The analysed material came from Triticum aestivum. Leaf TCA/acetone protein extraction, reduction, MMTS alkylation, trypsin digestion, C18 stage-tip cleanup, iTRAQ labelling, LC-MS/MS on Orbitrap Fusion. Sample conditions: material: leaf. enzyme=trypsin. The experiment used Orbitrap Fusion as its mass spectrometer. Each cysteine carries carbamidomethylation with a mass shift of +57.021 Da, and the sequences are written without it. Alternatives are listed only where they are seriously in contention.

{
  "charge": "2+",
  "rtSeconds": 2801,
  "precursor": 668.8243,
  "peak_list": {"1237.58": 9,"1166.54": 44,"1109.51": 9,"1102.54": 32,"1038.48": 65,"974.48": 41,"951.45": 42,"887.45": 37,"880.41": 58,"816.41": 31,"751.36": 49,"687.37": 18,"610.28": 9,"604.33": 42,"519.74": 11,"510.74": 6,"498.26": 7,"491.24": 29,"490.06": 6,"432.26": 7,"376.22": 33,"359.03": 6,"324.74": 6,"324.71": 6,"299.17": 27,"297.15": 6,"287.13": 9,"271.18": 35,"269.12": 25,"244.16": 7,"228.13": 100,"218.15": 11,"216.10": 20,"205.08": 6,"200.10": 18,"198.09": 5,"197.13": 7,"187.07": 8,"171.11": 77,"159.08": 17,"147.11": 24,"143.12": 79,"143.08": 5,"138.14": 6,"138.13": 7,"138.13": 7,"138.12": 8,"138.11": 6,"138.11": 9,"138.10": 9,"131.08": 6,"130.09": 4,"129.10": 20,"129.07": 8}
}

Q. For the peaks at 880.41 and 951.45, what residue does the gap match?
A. With a residue mass of 71.04, alanine (A) matches the gap of 71.04.

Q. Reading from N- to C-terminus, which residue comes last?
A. K (lysine).

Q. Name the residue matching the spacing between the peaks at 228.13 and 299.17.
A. That is a gap of 71.04, so it matches alanine (A) (residue mass 71.04).

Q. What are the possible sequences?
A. VAGASAEM[Oxidation]LDSAAK
Certainty: 0.99

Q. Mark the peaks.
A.
129.07 → internal AG
129.10 → y1-H2O
130.09 → y1-NH3
131.08 → internal AS-CO
143.08 → internal AA
143.12 → a2
147.11 → y1
159.08 → internal AS
171.11 → b2
198.09 → internal GAS-H2O
200.10 → internal AGA
216.10 → internal GAS
218.15 → y2
228.13 → b3
271.18 → y3-H2O
287.13 → internal AGAS
299.17 → b4
376.22 → y4
491.24 → y5
510.74 → y10-H2O 2+
519.74 → y10 2+
604.33 → y6
610.28 → y13-H2O 2+
687.37 → y7-CH4SO
751.36 → y7
816.41 → y8-CH4SO
880.41 → y8
887.45 → y9-CH4SO
951.45 → y9
974.48 → y10-CH4SO
1038.48 → y10
1102.54 → y12-CH4SO
1109.51 → y11
1166.54 → y12
1237.58 → y13

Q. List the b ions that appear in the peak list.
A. b2, b3 and b4.

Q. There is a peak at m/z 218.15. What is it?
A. The signal at m/z 218.15 corresponds to y2, namely the last 2 residues (AK), charge 1+.

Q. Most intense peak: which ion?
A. At m/z 228.13 the ion is b3, which denotes the first 3 residues (VAG), charge 1+.